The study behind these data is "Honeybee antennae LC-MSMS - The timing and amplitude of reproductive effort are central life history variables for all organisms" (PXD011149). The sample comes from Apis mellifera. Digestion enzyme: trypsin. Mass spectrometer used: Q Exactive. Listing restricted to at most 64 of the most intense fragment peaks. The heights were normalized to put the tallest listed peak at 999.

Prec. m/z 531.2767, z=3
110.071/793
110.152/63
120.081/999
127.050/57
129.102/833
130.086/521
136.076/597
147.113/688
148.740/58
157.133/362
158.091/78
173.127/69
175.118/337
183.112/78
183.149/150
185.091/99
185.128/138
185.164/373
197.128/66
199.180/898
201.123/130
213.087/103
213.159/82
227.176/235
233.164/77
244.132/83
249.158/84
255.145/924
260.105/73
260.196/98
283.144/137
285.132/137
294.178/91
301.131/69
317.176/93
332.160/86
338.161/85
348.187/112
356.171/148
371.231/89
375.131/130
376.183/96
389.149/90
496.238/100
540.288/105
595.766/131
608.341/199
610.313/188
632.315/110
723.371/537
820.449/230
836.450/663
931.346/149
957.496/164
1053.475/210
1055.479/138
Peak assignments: immonium F at 120.081, y1-H2O at 129.102, y1-NH3 at 130.086, y1 at 147.113, b2 at 260.105, y2 at 294.178, b3 at 375.131, y5 at 610.313, y7 at 820.449
Potential peptides:
  VC(cam)DILGNPLTNTFK	90%
PTMs: carbamidomethylation on C2; Monoisotopic mass: 1590.8076 Da; Bond coverage: 6 of 13; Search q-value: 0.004; Taxon: Apis mellifera; Residues whose order the peaks leave open: V1-C2, I4-N7, P8-L9, T10-T12